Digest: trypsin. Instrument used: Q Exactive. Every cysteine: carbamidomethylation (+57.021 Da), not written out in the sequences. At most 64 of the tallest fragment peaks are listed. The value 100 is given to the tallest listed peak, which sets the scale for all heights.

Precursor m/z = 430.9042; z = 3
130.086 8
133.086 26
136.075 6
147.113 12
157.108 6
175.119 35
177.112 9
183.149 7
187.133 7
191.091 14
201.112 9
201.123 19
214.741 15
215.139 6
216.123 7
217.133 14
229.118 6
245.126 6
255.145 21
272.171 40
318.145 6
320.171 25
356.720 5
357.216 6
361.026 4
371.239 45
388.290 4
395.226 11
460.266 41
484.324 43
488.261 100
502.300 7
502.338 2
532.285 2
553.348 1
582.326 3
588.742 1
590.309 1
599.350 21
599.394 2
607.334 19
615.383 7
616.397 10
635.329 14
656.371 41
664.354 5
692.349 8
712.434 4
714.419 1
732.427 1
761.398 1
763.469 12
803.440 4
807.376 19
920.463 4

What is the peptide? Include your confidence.
#1 RYPAFGN[Deamidated]LVPR (99%)

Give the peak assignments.
immonium Y (136.075), y1-H2O (157.108), y1 (175.119), int. N[Deamidated]L-CO (201.123), int. N[Deamidated]L (229.118), y2-NH3 (255.145), y2 (272.171), b2 (320.171), y3 (371.239), a4 (460.266), y4 (484.324), b4 (488.261), y5-NH3 (582.326), y5 (599.350), a5 (607.334), b5 (635.329), y6 (656.371), a6 (664.354), b6 (692.349), y7 (803.440), b7 (807.376), b8 (920.463)

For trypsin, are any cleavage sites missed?
Missed sites: 1, after R1.

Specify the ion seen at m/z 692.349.
m/z 692.349 is due to b6, that is, the first 6 residues (RYPAFG), charge 1+.

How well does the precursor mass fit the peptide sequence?
Compared with the calculated m/z (430.9033), the error amounts to +2.1 ppm.

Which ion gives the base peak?
That peak, m/z 488.261, is b4: the first 4 residues (RYPA), charge 1+.